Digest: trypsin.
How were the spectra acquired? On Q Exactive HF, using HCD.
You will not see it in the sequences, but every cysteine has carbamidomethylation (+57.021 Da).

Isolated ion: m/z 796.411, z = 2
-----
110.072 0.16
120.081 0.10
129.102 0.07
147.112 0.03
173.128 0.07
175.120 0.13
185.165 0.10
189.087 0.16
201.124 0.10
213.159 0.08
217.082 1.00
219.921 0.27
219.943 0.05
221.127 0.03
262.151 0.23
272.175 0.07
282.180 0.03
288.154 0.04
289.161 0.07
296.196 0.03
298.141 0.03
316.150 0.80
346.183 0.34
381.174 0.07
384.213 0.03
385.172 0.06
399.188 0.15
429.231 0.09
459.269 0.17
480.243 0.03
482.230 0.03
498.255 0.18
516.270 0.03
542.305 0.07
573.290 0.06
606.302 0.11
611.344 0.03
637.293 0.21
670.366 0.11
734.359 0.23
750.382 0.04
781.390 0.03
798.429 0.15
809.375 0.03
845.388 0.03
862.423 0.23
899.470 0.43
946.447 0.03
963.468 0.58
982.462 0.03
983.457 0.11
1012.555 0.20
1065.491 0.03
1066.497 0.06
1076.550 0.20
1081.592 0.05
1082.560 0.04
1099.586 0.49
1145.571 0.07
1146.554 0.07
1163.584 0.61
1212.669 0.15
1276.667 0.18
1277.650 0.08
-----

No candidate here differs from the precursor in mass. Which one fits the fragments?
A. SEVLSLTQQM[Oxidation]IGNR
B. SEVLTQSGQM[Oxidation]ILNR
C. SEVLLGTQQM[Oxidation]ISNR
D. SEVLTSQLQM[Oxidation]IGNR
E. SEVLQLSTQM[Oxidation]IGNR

A. Match counts for b and y ions: 15 for A, 7 for B, 7 for C, 11 for D and 12 for E.

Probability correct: 99%
Annotated peaks: y1 175.120, y2 289.161, y3 346.183, y4 459.269, y5 606.302, y6 734.359, y7 862.423, y8 963.468, y9 1076.550, y10 1163.584, y11 1276.667, b2 217.082, b3 316.150, b4 429.231, b5 516.270, y5-CH4SO 542.305, y6-CH4SO 670.366, y7-NH3 845.388, y8-CH4SO 899.470, y8-NH3 946.447, y9-CH4SO 1012.555, y10-CH4SO 1099.586, y10-H2O 1145.571, y10-NH3 1146.554, y10-H2O++ 573.290, y11-CH4SO 1212.669, b3-H2O 298.141, b5-H2O 498.255, b6-H2O 611.344, a2 189.087, a3 288.154, int. LS-CO 173.128, int. VL-CO 185.165, int. LS 201.124, int. VL 213.159